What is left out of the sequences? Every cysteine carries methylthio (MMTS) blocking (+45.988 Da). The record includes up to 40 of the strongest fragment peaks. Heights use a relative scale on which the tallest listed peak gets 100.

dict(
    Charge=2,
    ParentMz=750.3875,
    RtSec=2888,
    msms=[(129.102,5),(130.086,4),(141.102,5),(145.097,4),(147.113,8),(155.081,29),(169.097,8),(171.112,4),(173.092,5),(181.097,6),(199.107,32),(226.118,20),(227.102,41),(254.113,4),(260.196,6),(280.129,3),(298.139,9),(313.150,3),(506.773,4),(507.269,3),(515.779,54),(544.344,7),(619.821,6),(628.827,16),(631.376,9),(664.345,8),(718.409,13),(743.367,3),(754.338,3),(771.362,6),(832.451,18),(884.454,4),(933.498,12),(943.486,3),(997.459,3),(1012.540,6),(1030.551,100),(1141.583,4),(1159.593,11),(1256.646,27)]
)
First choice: ATAPQ(+0.98)PTNSSGGGILK [99%]
PTMs: deamidation on Q5
Formula: C63H106N18O24
Theoretical neutral mass: 1498.7627 Da
Precursor mass error: -1.5 ppm
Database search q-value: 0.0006
Protein: dynamin GTPase (AXG93_1838s1110, A0A176WGT2)
Residues: 533-548
Species: Marchantia polymorpha
Peak labels: y11 (1030.551), y11^2 (515.779), internal PQ(+0.98) (227.102), internal PT (199.107), b2-H2O (155.081), y13 (1256.646), b3-H2O (226.118), y9 (832.451), y13^2 (628.827), y8 (718.409), y10 (933.498), y12 (1159.593), y7 (631.376), internal APQ(+0.98) (298.139), y1 (147.113), internal AP (169.097), y14^2 (664.345), y6 (544.344), y11-H2O (1012.540), y13-H2O^2 (619.821), y2 (260.196), internal PT-H2O (181.097), b2 (173.092), internal AP-CO (141.102), y1-H2O (129.102), y12-H2O (1141.583), y11-H2O^2 (506.773), y1-NH3 (130.086), a2 (145.097), internal GI (171.112), y11-NH3^2 (507.269), internal PTN (313.150)

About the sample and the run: The sample is from Marchantia polymorpha. Protease used: trypsin. Acquisition: HCD on Orbitrap Exploris 480.